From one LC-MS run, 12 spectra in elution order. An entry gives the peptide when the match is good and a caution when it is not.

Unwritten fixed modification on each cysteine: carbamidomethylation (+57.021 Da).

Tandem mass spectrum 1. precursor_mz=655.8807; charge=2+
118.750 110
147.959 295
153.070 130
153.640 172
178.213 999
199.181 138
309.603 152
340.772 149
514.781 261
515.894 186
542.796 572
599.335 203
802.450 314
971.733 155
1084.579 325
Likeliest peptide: ILGPQGNTIK[+114.0429]R [90%]
PTMs: a diglycine remnant of ubiquitin on K10
Molecular formula: C56H99N19O17
Monoisotopic mass: 1309.7466 Da
Mass error: +0.2 ppm
Backbone bonds with an ion: 3 of 10
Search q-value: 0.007
Ion assignments:
199.181 → a_2
542.796 → y_9++
599.335 → y_10++
802.450 → y_6
1084.579 → y_9

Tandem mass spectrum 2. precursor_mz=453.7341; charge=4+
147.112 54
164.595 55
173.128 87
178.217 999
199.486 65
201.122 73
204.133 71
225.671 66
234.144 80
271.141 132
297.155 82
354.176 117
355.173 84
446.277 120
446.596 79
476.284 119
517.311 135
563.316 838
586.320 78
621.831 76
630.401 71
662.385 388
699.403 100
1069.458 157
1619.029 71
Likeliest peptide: TAVEHATDEDILAK[+114.0429]GK [90%]
PTMs: a diglycine remnant of ubiquitin on K14
Molecular formula: C76H126N22O29
Monoisotopic mass: 1810.9061 Da
Mass error: +0.7 ppm
Backbone bonds with an ion: 6 of 15
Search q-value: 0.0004
Ion assignments:
147.112 → y_1
204.133 → y_2
446.277 → y_3
517.311 → y_4
630.401 → y_5
1069.458 → b_10

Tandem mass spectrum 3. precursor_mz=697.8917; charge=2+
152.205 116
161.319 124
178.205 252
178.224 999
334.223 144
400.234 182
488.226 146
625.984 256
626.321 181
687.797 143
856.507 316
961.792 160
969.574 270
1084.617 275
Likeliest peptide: GGPVDLTLK[+114.0429]QPR [90%]
PTMs: a diglycine remnant of ubiquitin on K9
Molecular formula: C60H103N19O19
Monoisotopic mass: 1393.7678 Da
Mass error: +0.8 ppm
Backbone bonds with an ion: 4 of 11
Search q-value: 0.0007
Ion assignments:
400.234 → y_3
856.507 → y_6
969.574 → y_7
1084.617 → y_8

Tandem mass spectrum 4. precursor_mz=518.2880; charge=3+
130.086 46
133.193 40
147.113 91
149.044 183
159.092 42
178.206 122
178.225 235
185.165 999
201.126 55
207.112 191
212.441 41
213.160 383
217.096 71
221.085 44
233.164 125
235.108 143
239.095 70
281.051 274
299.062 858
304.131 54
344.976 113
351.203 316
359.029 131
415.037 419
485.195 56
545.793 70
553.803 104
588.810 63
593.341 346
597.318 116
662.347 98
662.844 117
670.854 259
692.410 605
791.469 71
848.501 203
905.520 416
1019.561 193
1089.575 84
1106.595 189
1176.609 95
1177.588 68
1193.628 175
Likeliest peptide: VLFSSNGGVVK[+114.0429]GFK [99%]
PTMs: a diglycine remnant of ubiquitin on K11
Molecular formula: C71H113N19O20
Monoisotopic mass: 1551.8409 Da
Mass error: +0.8 ppm
Backbone bonds with an ion: 10 of 13
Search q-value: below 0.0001
Ion assignments:
130.086 → y_1-NH3
147.113 → y_1
185.165 → a_2
207.112 → internal-FS-CO
213.160 → b_2
217.096 → internal-FS-H2O
235.108 → internal-FS
351.203 → y_3
553.803 → y_10++
588.810 → y_11-NH3++
593.341 → y_4
597.318 → y_11++
670.854 → y_12++
692.410 → y_5
848.501 → y_7
905.520 → y_8
1019.561 → y_9
1089.575 → y_10-NH3
1106.595 → y_10
1176.609 → y_11-NH3
1193.628 → y_11

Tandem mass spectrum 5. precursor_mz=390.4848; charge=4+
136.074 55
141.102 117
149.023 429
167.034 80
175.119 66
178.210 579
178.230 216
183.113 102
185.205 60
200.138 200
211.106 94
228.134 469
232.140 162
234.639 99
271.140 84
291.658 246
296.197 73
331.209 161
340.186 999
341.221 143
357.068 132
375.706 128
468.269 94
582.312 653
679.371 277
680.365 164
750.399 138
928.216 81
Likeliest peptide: LNILK[+114.0429]LAPGGHVGR [99%]
PTMs: a diglycine remnant of ubiquitin on K5
Molecular formula: C69H119N23O18
Monoisotopic mass: 1557.9103 Da
Mass error: -0.2 ppm
Backbone bonds with an ion: 9 of 13
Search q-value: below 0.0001
Ion assignments:
175.119 → y_1
200.138 → a_2
211.106 → b_2-NH3
228.134 → b_2
232.140 → y_2
234.639 → y_4++
291.658 → y_6++
331.209 → y_3
340.186 → y_7++
341.221 → b_3
375.706 → y_8++
468.269 → y_4
582.312 → y_6
679.371 → y_7
750.399 → y_8

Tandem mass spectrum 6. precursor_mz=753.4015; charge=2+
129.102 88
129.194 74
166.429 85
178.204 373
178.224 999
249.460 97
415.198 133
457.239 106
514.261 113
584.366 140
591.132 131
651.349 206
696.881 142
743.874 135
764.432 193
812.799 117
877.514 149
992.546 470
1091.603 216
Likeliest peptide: GDK[+114.0429]VDILYNNIK [90%]
PTMs: a diglycine remnant of ubiquitin on K3
Molecular formula: C66H108N18O22
Monoisotopic mass: 1504.7886 Da
Mass error: -0.1 ppm
Backbone bonds with an ion: 5 of 11
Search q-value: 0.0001
Ion assignments:
129.102 → y_1-H2O
415.198 → b_3
457.239 → internal-DK[+114.0429]V
514.261 → b_4
651.349 → y_5
764.432 → y_6
877.514 → y_7
992.546 → y_8
1091.603 → y_9

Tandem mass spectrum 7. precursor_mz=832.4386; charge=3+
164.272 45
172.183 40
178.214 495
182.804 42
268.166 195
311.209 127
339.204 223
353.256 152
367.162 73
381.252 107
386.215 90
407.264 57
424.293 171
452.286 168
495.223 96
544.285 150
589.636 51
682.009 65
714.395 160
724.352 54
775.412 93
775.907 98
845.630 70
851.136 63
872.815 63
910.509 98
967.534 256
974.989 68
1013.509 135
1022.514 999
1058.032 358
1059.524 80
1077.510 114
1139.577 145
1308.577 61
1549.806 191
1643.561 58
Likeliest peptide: GPLIAPGPDGAPAK[+114.0429]GDGPVGLGTPGGR [90%]
PTMs: a diglycine remnant of ubiquitin on K14
Molecular formula: C108H175N33O35
Monoisotopic mass: 2494.2928 Da
Mass error: +0.5 ppm
Backbone bonds with an ion: 10 of 26
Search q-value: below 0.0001
Ion assignments:
268.166 → b_3
339.204 → internal-IAPG
353.256 → a_4
367.162 → internal-PGPD
381.252 → b_4
386.215 → y_4
424.293 → a_5
452.286 → b_5
495.223 → internal-PGPDGA
544.285 → y_6
714.395 → y_8
775.412 → y_16++
775.907 → y_16++ isotope
910.509 → y_10
967.534 → y_11
1013.509 → y_22-H2O++
1022.514 → y_22++
1058.032 → y_23++
1139.577 → y_13
1549.806 → y_16

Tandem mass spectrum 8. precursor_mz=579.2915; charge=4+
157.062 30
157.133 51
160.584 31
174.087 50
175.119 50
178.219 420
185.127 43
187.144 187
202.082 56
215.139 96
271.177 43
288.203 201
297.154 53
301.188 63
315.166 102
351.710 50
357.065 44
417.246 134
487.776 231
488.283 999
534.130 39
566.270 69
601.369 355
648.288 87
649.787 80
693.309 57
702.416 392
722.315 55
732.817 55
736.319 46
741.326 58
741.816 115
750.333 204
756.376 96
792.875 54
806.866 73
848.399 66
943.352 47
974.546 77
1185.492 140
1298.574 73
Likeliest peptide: NSLK[+114.0429]EANHDGDFGITLAELR [99%]
PTMs: a diglycine remnant of ubiquitin on K4
Molecular formula: C98H156N30O35
Monoisotopic mass: 2313.1349 Da
Mass error: +0.8 ppm
Backbone bonds with an ion: 10 of 19
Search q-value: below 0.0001
Ion assignments:
157.133 → internal-LA-CO
174.087 → a_2
175.119 → y_1
185.127 → internal-LA
187.144 → internal-IT-CO
202.082 → b_2
215.139 → internal-IT
271.177 → y_2-NH3
288.203 → y_2
297.154 → b_3-H2O
301.188 → y_5++
315.166 → b_3
351.710 → y_6++
417.246 → y_3
488.283 → y_4
601.369 → y_5
648.288 → b_11++
702.416 → y_6
741.326 → b_13-H2O++
741.816 → b_13-NH3++
750.333 → b_13++
806.866 → b_14++
848.399 → b_15-H2O++

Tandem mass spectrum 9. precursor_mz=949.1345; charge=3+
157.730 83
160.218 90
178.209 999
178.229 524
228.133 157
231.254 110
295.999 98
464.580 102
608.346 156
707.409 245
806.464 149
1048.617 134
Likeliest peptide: VQETK[+114.0429]FGNAFTEEDSELVVNYIAK [60%] / anything else [40%]
Ion assignments:
228.133 → b_2
608.346 → y_5
707.409 → y_6
806.464 → y_7
1048.617 → y_9

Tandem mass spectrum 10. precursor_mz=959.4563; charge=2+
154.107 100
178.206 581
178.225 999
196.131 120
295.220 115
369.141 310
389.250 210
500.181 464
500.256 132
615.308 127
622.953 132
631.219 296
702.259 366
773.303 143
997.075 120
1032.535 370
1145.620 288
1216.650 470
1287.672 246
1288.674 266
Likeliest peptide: [-17.0265]-QQEMMAALTDAIQDK[+114.0429]K [90%]
PTMs: cyclisation to pyroglutamate on the N-terminus and a diglycine remnant of ubiquitin on K15
Molecular formula: C79H132N22O29S2
Monoisotopic mass: 1916.8972 Da
Mass error: +0.4 ppm
Backbone bonds with an ion: 7 of 15
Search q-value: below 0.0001
Ion assignments:
369.141 → b_3
389.250 → y_2
500.181 → b_4
615.308 → y_4-NH3
631.219 → b_5
702.259 → b_6
773.303 → b_7
1032.535 → y_8
1145.620 → y_9
1216.650 → y_10
1287.672 → y_11
1288.674 → y_11 isotope

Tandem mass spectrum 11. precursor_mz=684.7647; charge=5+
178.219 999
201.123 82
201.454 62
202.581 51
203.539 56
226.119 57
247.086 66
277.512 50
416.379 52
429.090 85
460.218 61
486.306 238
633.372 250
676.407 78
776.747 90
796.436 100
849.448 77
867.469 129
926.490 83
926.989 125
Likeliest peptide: DIVHKPGPIVLTVAK[+114.0429]CWDPSPQAYFTLPR [30%] / DIVHK[+114.0429]PGPIVLTVAKCWDPSPQAYFTLPR [25%] / anything else [45%]
The fragments leave the site open.
Ion assignments for the leading candidate:
201.123 → a_2
460.218 → internal-PQAY
486.306 → y_4
633.372 → y_5
676.407 → b_13-H2O++
776.747 → b_20+++
796.436 → y_6
849.448 → y_7-H2O
867.469 → y_7

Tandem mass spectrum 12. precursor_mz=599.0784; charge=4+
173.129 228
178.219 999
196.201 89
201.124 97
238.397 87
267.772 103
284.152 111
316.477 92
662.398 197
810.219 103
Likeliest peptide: TVITEEFKVPDK[+114.0429]MVGFIIGR [35%] / TVITEEFK[+114.0429]VPDKMVGFIIGR [25%] / anything else [40%]
The fragments leave the site open.
Ion assignments for the leading candidate:
173.129 → a_2
201.124 → b_2
662.398 → y_6

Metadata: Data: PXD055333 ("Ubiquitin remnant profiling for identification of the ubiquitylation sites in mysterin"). The sample was prepared from Homo sapiens. The sample: strain: HEK293T; material: cells; extract: K-ε-GG ubiquitin remnant peptide enrichment. Protease: trypsin. These are HCD spectra acquired on Orbitrap Fusion Lumos.